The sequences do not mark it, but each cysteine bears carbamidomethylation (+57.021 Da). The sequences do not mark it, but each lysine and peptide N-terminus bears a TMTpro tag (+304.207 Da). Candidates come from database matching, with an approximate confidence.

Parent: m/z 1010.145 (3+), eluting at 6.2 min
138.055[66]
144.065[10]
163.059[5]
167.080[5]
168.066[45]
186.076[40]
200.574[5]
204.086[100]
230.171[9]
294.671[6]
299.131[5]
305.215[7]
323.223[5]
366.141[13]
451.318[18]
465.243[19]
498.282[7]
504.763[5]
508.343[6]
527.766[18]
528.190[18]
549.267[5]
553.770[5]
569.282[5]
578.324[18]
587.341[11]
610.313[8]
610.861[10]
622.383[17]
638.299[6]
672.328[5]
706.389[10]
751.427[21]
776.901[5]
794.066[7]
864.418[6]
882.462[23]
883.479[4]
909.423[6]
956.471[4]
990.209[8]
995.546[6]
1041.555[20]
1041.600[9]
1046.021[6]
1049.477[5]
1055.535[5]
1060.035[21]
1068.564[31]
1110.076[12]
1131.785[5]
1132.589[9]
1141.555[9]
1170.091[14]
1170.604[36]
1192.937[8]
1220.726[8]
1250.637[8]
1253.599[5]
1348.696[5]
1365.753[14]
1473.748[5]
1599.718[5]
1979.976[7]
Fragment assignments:
y1 +K: 451.32
y2 +G: 508.34
y3 +N: 622.38
y4 +E: 751.43
y5 +M: 882.46
y6 +L: 995.55
y6^2: 498.28
b1 +C: 465.24
b2 +I: 578.32
b3 +Q: 706.39
b7: 1141.56
ox HexNAc fragment: 138.06
ox HexNAc fragment: 144.07
ox HexNAc-2H2O: 168.07
ox HexNAc-H2O: 186.08
ox HexNAc: 204.09
ox HexHexNAc: 366.14
ox Hex2HexNAc: 528.19
Y0^2: 1068.56
Y1^2: 1170.09
whole tag: 305.22
Call: CIQAN[Glycan:HexNAc2Hex3]YSLMENGK
Confidence: high, 90%
Competing matches: none
Formula: C113[13C]14H208N22[15N]4O53S2; Calculated mass: 3027.4173 Da; Source protein: Apolipoprotein D (APOD, P05090); Measured neutral mass: 3027.413 Da; Order not shown by the fragments: A4-S7

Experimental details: The analysed material came from Homo sapiens. Recorded for this sample: run type: fraction series; material: spinal cord tissue; extract: high-pH reversed-phase peptide fraction; fraction: 86. Protein cleavage by trypsin. Instrument: Orbitrap Astral (fragmentation by HCD).